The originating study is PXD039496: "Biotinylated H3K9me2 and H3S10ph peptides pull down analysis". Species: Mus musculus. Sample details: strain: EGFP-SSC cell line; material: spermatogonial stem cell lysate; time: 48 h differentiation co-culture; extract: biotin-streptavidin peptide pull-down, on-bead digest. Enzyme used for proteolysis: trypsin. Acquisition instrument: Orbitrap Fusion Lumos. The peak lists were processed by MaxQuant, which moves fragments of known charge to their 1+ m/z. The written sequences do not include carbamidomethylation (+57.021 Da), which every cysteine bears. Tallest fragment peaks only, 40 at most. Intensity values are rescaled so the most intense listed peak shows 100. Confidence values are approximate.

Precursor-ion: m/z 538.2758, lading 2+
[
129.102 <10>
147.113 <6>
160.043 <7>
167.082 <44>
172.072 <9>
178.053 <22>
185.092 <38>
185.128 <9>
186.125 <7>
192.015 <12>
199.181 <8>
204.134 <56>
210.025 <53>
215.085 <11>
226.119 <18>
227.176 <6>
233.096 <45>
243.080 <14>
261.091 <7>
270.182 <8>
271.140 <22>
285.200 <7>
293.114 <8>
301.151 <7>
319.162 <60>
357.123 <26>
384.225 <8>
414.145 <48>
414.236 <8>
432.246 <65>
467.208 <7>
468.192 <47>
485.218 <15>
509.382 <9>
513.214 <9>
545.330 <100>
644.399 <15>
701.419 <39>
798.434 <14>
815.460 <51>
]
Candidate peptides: {"EMNGVILDGK": "high"}
Mods: none
Formula: C45H78N12O16S
Monoisotopic mass: 1074.5379 Da
Precursor error: -0.8 ppm
Backbone bonds with an ion: 8 of 9
Measured neutral mass: 1074.537 Da
Assignments: 129.102: y1-H2O+; 147.113: y1+; 172.072: internal-NG; 186.125: y2-H2O+; 199.181: internal-IL-CO; 204.134: y2+; 227.176: internal-IL; 233.096: a2+; 243.080: b2-H2O+; 261.091: b2+; 270.182: internal-GVI; 271.140: internal-NGV; 301.151: y3-H2O+; 319.162: y3+; 357.123: b3-H2O+; 384.225: internal-NGVI; 414.145: b4-H2O+; 414.236: y4-H2O+; 432.246: y4+; 513.214: b5-H2O+; 545.330: y5+; 644.399: y6+; 701.419: y7+; 798.434: y8-NH3+; 815.460: y8+